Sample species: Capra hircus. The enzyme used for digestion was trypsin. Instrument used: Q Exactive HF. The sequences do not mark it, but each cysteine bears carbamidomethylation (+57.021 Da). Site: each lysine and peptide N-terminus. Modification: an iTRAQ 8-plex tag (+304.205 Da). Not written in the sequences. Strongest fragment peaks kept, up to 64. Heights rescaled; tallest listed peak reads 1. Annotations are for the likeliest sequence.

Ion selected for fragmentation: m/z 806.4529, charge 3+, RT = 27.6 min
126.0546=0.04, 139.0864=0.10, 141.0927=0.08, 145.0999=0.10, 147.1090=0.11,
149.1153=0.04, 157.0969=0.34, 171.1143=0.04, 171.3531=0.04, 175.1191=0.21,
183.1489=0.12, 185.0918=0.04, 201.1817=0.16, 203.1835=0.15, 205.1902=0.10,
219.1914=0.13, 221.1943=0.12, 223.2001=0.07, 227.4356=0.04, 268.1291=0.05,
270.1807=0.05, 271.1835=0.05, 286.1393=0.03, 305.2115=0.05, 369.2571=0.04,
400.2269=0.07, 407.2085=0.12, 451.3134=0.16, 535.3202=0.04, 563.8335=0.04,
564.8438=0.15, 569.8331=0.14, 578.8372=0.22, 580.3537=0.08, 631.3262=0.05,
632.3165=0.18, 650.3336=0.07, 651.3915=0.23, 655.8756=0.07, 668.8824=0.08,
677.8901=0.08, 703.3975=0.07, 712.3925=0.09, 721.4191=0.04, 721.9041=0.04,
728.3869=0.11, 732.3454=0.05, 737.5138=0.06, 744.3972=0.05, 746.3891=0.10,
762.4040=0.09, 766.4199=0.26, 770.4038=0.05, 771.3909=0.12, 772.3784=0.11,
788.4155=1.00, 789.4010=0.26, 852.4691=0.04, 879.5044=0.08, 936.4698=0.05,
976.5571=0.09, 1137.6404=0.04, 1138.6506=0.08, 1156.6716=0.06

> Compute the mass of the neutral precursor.
M = (m/z − 1.00728) × 3 = 2416.337 Da.

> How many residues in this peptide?
Number of residues: 15.

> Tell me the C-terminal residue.
K (lysine).

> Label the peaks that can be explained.
157.10 int. SP-28, 185.09 int. SP, 268.13 int. SPT-18, 286.14 int. SPT, 305.21 tag ion, 369.26 b1^2, 451.31 y1, 535.32 b5^2, 569.83 b6-18^2, 578.84 b6^2, 580.35 y2, 651.39 y3, 668.88 b8-18^2, 677.89 b8^2, 712.39 b9-18^2, 721.42 b9^2, 737.51 b1, 766.42 y4, 788.42 y13-18^2, 879.50 y5, 976.56 y6, 1138.65 b6-18, 1156.67 b6

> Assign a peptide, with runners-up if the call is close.
KSSTGSPTSPLN[Deamidated]AEK (99%)

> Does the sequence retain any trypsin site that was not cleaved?
The missed-cleavage count is 1, with no cut after K1.